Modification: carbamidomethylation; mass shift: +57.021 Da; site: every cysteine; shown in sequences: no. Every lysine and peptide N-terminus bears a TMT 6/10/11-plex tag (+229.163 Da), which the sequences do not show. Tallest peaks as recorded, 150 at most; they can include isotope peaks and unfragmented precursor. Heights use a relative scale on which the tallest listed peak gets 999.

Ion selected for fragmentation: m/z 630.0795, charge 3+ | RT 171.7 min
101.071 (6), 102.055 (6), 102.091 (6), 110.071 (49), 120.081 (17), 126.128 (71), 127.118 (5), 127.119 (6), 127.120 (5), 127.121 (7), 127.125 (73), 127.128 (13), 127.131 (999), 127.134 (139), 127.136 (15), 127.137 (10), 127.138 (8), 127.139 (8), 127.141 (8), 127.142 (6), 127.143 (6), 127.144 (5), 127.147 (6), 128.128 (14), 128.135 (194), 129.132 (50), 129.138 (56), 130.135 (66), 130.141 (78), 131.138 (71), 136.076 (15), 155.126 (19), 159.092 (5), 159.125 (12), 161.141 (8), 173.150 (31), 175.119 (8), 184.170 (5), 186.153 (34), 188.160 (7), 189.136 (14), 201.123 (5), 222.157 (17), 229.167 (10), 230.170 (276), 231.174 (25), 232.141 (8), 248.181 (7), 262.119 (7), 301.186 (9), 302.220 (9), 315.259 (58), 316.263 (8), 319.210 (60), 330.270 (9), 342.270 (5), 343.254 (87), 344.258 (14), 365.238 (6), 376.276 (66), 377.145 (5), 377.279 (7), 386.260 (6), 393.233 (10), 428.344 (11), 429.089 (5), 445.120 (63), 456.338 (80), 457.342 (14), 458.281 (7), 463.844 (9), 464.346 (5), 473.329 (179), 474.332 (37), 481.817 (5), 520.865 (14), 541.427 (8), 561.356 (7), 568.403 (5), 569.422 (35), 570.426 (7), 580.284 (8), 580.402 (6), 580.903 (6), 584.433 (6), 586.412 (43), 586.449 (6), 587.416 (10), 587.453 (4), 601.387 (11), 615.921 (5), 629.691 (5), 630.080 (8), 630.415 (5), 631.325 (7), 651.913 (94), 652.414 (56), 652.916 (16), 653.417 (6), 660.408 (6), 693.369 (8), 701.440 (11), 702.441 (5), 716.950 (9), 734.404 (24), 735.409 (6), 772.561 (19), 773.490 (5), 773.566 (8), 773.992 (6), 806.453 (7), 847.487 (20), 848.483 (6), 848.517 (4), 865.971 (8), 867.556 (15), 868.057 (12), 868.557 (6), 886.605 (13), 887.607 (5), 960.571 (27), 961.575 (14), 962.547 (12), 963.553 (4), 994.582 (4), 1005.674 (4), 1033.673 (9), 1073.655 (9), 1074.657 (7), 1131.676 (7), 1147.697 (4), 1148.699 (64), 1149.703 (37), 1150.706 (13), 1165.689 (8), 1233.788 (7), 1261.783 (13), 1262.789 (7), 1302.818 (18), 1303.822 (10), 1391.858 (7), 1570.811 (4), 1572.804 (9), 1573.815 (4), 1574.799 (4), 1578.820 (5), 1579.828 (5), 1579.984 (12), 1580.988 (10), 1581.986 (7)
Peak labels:
376.28 y1
473.33 y2
586.41 y3
701.44 y4
962.55 y6
660.41 y7^2
716.95 y8^2
773.49 y9^2
343.25 b1
456.34 b2
569.42 b3
463.84 b4^2
520.87 b5^2
1302.82 b7
651.91 b7^2
568.40 y3-H2O
315.26 a1
428.34 a2
541.43 a3
630.08 precursor^3
377.15 NFD internal
584.43 IIK internal
734.40 KNFD internal
120.08 immonium F
230.17 tag ion
126.13 tag reporter
127.12 tag reporter
127.12 tag reporter
127.12 tag reporter
127.13 tag reporter
127.13 tag reporter
127.13 tag reporter
127.13 tag reporter
127.14 tag reporter
127.14 tag reporter
127.14 tag reporter
127.14 tag reporter
128.13 tag reporter
128.14 tag reporter
129.13 tag reporter
129.14 tag reporter
130.14 tag reporter
130.14 tag reporter
131.14 tag reporter
231.17 tag ion 13C
316.26 a1 13C
344.26 b1 13C
377.28 y1 13C
457.34 b2 13C
464.35 b4^2 13C
474.33 y2 13C
570.43 b3 13C
587.42 y3 13C
630.42 precursor^3 13C
652.41 b7^2 13C
652.92 b7^2 13C2
653.42 b7^2 13C3
702.44 y4 13C
735.41 KNFD internal 13C
773.99 y9^2 13C
963.55 y6 13C
1303.82 b7 13C
Putative peptide: IIIKNFDIPK, probability 99%
Formula: C82[13C]12H157N16[15N]3O20
Theoretical neutral mass: 1887.2166 Da
Source protein: Prolactin-inducible protein (PIP, P12273)
Neutral mass: 1887.217 Da
Order not shown by the fragments: none

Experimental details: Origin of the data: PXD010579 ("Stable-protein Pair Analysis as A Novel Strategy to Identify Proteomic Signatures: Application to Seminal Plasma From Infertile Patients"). This one is from Homo sapiens. Cell-free seminal plasma; reduction with TCEP, alkylation with IAA, acetone precipitation, trypsin digestion; TMT 10-plex labelling, C18 clean-up; nano-LC C18 320 min gradient on LTQ-Orbitrap Velos, positive mode, top-50 HCD MS2. Enzyme used for proteolysis: trypsin. Run on LTQ Orbitrap Velos, fragmented with HCD.